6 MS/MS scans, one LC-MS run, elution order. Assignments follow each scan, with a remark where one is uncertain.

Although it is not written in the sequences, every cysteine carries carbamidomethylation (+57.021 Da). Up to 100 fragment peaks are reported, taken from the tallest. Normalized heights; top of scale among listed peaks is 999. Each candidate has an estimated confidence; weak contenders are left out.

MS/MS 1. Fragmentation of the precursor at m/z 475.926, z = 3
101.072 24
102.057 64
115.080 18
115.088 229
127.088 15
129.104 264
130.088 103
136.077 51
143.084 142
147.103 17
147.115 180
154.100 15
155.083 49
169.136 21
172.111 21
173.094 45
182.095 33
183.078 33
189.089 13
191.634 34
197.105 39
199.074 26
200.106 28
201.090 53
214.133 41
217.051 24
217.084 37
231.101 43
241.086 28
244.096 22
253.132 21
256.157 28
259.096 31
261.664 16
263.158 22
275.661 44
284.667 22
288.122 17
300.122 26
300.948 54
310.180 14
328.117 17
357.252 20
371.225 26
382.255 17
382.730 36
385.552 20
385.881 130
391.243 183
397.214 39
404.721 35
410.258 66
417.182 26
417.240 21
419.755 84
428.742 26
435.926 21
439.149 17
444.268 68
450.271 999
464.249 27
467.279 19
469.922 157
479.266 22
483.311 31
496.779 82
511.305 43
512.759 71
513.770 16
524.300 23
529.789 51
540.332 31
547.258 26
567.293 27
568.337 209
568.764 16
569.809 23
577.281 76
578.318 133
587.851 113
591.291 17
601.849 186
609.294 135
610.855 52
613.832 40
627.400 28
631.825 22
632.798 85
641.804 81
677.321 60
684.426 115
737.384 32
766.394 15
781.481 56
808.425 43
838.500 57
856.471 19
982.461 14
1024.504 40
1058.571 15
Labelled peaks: y1-18 = 129.10; y1 = 147.12; precursor-18^3 = 469.92; y10^2 = 578.32; y10^3 = 385.88; y1-17 = 130.09; y9^2 = 529.79; y11^2 = 613.83; b2-17 = 183.08; b2-18 = 182.10; b2 = 200.11; b11-18^2 = 567.29; y7^2 = 428.74; y6^2 = 371.23; a1 = 101.07; y10-17^2 = 569.81; b12-17^2 = 631.83; y8^2 = 479.27; b3-18 = 253.13; a2 = 172.11; y7 = 856.47; y9 = 1058.57
Peptide call: QAAPTTN[+0.9840]RVPNQK
Assignment confidence: probable
Close rivals: QAAPTTNRVPN[+0.9840]QK - unlikely; QAAPTTNRVPNQ[+0.9840]K - unlikely
Matched intensity: 23% | Order not fixed by the main ion series: Q1-A2, R8-Q12

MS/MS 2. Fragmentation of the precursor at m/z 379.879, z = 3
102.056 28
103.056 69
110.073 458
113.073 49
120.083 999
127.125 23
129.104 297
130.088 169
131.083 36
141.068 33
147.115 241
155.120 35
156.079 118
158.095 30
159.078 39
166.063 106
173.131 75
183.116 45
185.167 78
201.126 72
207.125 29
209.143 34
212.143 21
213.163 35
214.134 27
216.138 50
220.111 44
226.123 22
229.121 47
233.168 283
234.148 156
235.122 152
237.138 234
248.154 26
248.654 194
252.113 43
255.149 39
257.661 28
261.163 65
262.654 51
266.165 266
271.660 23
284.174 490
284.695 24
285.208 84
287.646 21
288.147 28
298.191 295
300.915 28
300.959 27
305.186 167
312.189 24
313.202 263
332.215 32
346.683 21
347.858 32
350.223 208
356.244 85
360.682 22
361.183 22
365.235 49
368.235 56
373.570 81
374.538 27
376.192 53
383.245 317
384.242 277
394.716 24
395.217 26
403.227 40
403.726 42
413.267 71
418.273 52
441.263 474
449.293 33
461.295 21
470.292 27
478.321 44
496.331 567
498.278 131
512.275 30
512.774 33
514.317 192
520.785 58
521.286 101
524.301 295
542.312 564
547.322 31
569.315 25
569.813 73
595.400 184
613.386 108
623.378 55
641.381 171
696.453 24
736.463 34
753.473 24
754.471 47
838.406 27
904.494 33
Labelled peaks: imm(H) = 110.07; y1-18 = 129.10; y1 = 147.12; y1-17 = 130.09; y3 = 305.19; y2 = 234.15; b2 = 235.12; y4-17^2 = 201.13; y9^2 = 520.79; y4 = 418.27; y2-18 = 216.14; y9-17^2 iso1 = 512.77; y9-17^2 = 512.28; a2 = 207.13; imm(E) = 102.06; precursor^2 = 569.32; b6^2 = 360.68; b5-17^2 = 287.65
Peptide call: PHNKNEIASK
Assignment confidence: likely
Close rivals: none

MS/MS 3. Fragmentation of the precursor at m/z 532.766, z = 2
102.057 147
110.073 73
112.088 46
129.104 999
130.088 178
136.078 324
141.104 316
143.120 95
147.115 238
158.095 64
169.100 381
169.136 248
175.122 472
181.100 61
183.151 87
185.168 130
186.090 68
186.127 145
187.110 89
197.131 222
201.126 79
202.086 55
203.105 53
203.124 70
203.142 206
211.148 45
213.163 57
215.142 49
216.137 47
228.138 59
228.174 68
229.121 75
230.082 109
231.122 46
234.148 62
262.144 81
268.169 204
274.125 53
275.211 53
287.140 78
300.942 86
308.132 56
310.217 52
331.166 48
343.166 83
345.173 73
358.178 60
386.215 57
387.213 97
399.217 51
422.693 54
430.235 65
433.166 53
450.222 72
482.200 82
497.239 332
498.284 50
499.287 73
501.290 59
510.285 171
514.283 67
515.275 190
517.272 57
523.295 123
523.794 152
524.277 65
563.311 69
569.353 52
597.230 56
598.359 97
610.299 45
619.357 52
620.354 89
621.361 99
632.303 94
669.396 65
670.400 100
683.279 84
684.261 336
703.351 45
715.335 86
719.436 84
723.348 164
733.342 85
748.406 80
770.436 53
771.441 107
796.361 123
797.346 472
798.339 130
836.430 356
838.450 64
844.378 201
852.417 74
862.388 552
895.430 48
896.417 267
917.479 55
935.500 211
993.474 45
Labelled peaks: b8 = 862.39; y2 = 203.14; b8-18 = 844.38; imm(E) = 102.06; b6 = 632.30; b7-18 = 715.34; b7 = 733.34; b4 = 430.24; b5 = 517.27; b8-18^2 = 422.69; b3 = 331.17; b2 = 216.14
Peptide call: SKDVSDTEIA
Assignment confidence: likely
Close rivals: none

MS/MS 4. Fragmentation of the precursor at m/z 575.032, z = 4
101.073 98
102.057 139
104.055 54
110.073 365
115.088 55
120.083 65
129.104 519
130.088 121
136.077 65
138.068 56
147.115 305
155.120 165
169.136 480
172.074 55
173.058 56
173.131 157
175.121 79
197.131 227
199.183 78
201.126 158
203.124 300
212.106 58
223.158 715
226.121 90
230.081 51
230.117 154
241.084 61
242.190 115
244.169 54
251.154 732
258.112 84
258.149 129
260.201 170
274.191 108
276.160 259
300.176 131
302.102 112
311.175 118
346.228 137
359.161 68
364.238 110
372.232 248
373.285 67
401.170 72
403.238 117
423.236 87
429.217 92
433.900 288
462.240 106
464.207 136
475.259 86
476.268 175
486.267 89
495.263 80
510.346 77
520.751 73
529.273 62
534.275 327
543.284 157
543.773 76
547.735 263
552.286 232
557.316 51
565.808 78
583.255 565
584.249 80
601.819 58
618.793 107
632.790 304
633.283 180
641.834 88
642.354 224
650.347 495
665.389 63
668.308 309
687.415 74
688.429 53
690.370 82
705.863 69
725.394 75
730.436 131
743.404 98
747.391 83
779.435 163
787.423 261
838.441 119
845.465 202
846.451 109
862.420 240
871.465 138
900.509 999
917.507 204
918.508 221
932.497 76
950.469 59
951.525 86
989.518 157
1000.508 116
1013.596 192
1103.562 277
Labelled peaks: b10^2 = 583.26; imm(H) = 110.07; y4 = 534.28; b12^2 = 668.31; b11^2 = 632.79; b9^2 = 547.74; y8 = 862.42; imm(E) = 102.06; y3 = 403.24; y2 = 274.19; y7 = 747.39; y6 = 690.37; y1 = 175.12; y12^2 = 601.82; imm(M) = 104.06
Peptide call: RTDNPEHEDAVAVN[+0.9840]GGVMEVR via the M+1 peak
Assignment confidence: probable
Close rivals: none
Matched intensity: 18% | Order not fixed by the main ion series: R1-D9, G16-V17

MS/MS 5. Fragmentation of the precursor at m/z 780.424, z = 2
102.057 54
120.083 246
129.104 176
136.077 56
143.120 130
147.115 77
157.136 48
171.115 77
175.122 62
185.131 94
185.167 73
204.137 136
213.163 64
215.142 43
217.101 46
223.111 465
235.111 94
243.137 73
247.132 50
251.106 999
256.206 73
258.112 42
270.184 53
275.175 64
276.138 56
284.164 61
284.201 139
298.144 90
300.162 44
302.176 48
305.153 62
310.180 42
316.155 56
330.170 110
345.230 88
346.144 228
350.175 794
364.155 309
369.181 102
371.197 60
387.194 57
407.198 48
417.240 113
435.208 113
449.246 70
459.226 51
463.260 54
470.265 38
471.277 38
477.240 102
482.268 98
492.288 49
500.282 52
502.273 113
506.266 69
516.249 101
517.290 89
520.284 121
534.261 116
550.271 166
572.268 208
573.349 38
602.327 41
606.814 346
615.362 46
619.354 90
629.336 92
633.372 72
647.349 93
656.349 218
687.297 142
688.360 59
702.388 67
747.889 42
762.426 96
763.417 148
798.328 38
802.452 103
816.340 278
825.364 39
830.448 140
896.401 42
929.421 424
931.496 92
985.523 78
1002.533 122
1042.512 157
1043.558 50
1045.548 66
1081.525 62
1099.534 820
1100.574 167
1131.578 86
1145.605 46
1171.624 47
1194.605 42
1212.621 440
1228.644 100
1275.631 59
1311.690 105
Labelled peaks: imm(F) = 120.08; y10 = 1100.57; y7 = 830.45; y12 = 1228.64; b2 = 185.13; y3 = 345.23; y6 = 702.39; y1 = 175.12; y13^2 = 688.36; imm(E) = 102.06; y9 = 1043.56; a2 = 157.14; y11 = 1171.62; y5 = 573.35
Peptide call: IAFGAGNVQEEVGLR
Assignment confidence: probable
Close rivals: none
Matched intensity: 10% | Order not fixed by the main ion series: I1-A2, N7-V8, E11-V12, G13-L14

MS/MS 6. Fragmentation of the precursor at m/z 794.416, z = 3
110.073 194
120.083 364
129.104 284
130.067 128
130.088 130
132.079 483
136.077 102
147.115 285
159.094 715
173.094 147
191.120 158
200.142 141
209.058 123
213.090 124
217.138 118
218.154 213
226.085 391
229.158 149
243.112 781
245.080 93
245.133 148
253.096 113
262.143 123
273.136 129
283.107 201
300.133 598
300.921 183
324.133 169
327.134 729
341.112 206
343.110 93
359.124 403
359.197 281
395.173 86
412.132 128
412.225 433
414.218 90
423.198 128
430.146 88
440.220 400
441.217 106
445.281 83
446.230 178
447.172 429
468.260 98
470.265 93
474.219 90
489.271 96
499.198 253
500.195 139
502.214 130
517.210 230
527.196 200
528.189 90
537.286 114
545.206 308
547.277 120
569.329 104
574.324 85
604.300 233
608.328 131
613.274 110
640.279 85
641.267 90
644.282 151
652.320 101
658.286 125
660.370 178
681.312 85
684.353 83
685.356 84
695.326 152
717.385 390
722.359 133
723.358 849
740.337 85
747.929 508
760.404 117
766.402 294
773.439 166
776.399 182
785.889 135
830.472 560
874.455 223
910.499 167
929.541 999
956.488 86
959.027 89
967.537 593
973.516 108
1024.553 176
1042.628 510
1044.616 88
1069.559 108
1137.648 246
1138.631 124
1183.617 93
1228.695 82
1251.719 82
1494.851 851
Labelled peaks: y13 = 1494.85; b2 = 243.11; internal PDN = 327.13; b3 = 300.13; y17^2 = 967.54; y13^2 = 747.93; b4 = 447.17; internal PDNI = 440.22; b2-17 = 226.09; imm(F) = 120.08; y1 = 147.12; y1-18 = 129.10; y3 = 359.20; y10 = 1137.65; b3-17 = 283.11; b5-17 = 527.20; imm(H) = 110.07; y4 = 446.23; y6 = 660.37; y9 = 1024.55; y8 = 910.50; y7 = 773.44; y1-17 = 130.09; y2 = 262.14; y5 = 547.28; y19^2 = 1069.56; y10^2 = 569.33; y17-17^2 = 959.03; b4-17 = 430.15
Peptide call: NQGM[+15.9949]PDNIPFILNHLLTSPDK via the M+1 peak
Assignment confidence: confident
Close rivals: none
Matched intensity: 40% | Order not fixed by the main ion series: N1-Q2, P5-I8, P9-I11

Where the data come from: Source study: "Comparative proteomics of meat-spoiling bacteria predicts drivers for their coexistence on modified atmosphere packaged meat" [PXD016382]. Experimental condition: material: bacterial cells; medium: meat simulation medium; time: exponential growth phase. Proteins were subjected to digestion with trypsin. For these measurements the instrument was Q Exactive HF-X and fragmentation was done by HCD.